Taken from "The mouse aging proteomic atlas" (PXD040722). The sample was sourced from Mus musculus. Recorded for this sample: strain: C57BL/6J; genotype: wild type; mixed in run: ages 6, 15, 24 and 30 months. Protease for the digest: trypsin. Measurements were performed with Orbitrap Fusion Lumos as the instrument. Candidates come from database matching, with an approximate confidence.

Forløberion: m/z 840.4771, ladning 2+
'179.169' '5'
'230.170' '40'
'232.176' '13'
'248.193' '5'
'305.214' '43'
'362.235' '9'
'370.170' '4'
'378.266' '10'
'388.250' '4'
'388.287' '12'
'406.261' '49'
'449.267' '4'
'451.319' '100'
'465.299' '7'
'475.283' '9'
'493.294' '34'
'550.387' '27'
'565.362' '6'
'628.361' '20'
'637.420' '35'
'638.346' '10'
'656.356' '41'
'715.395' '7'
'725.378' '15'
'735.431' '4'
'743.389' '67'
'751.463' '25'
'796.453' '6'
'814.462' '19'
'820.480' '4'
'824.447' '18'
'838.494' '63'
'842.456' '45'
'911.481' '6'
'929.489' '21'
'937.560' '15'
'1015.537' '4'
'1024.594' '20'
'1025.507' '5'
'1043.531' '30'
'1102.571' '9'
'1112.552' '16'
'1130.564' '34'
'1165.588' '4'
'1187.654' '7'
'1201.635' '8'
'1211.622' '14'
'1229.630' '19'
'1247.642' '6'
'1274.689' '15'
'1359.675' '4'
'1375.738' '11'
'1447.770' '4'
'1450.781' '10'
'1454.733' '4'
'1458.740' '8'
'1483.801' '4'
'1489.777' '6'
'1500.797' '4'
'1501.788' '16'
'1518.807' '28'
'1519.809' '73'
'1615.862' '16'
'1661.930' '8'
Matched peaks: 451.32 (y1 +K[+304.2071]) | 550.39 (y2 +V) | 637.42 (y3 +S) | 751.46 (y4 +N) | 838.49 (y5 +S) | 937.56 (y6 +V) | 1024.59 (y7 +S) | 1187.65 (y8 +Y) | 1274.69 (y9 +S) | 406.26 (b1 +[+304.2071]-T) | 493.29 (b2 +S) | 656.36 (b3 +Y) | 743.39 (b4 +S) | 842.46 (b5 +V) | 929.49 (b6 +S) | 1043.53 (b7 +N) | 1130.56 (b8 +S) | 1229.63 (b9 +V) | 820.48 (y5-H2O) | 475.28 (b2-H2O) | 638.35 (b3-H2O) | 725.38 (b4-H2O) | 824.45 (b5-H2O) | 911.48 (b6-H2O) | 1112.55 (b8-H2O) | 1211.62 (b9-H2O) | 378.27 (a1) | 465.30 (a2) | 628.36 (a3) | 715.40 (a4) | 814.46 (a5) | 1015.54 (a7) | 1102.57 (a8) | 1201.64 (a9) | 305.21 (intact tag)
Likeliest peptide: [+304.2071]-TSYSVSNSVK[+304.2071]
Confidence in the match: 99%
Mods: a TMTpro tag on the N-terminus and a TMTpro tag on K10
Formula: C61[13C]14H124N14[15N]4O24
Precursor error: +0.6 ppm
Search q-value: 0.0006
Observed mass: 1678.940 Da
Cleavage: one end was not made by the enzyme
Order not fixed by the main ion series: none